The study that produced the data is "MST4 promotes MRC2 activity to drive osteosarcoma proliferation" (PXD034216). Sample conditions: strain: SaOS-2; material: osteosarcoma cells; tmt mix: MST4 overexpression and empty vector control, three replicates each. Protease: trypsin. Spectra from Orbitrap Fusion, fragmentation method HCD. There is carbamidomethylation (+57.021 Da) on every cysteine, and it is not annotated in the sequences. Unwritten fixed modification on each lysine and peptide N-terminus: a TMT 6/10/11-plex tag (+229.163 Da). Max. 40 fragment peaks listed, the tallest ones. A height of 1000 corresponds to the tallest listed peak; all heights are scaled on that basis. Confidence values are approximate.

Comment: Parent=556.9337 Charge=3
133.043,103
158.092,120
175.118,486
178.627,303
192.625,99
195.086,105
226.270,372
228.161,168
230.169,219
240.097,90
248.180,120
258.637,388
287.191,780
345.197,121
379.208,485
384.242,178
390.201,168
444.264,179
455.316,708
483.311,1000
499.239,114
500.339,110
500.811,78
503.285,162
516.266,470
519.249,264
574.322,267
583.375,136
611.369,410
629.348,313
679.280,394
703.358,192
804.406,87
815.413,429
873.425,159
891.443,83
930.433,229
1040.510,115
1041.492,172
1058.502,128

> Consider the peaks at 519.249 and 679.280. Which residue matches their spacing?
It works out to 160.031, which fits cysteine (C) with carbamidomethylation (residue mass 160.031).

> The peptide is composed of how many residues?
Its length is 13 residues.

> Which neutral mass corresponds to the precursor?
The value is 1667.779 Da, the product of (m/z − 1.00728) and 3.

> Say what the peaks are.
m/z 175.118: y1
m/z 519.249: y5
m/z 679.280: y6
m/z 390.201: b1
m/z 503.285: b2
m/z 574.322: b3
m/z 703.358: b4
m/z 804.406: b5
m/z 891.443: b6
m/z 158.092: y1-NH3
m/z 873.425: b6-H2O
m/z 133.043: imm(C(cam))
m/z 230.169: intact tag

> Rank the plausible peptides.
CLAETSVCGATDR (prob. 99%)